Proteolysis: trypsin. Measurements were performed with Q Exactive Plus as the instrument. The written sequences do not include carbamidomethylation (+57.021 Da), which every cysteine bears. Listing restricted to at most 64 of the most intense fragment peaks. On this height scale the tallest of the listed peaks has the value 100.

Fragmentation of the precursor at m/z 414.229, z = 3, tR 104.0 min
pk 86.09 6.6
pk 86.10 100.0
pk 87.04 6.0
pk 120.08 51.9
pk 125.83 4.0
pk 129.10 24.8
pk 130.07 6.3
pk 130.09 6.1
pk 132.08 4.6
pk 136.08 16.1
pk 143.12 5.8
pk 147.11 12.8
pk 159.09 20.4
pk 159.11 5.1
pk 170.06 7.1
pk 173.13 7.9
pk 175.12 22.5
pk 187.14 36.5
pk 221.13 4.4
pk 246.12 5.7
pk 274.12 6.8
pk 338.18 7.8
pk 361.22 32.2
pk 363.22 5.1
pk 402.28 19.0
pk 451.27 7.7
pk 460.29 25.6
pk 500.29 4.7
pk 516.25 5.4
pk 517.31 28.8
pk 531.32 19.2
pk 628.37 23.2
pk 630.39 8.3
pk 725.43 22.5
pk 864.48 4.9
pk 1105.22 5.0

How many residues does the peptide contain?
Peptide length = 11 residues.

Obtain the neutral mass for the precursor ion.
By the relation M = (m/z − 1.00728) × 3, M is 1239.665 Da.

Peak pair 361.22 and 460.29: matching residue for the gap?
Delta = 99.07; match: valine (V) (residue mass 99.07).

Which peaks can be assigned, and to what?
m/z 86.10: imm(L/I)
m/z 159.09: imm(W)
m/z 173.13: a2
m/z 175.12: y1
m/z 246.12: internal SW-CO
m/z 274.12: internal SW
m/z 361.22: y3
m/z 363.22: y7++
m/z 460.29: y4
m/z 516.25: b4
m/z 531.32: y5
m/z 628.37: y6
m/z 725.43: y7

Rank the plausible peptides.
ISWEPPAVSVR, very strong, 99%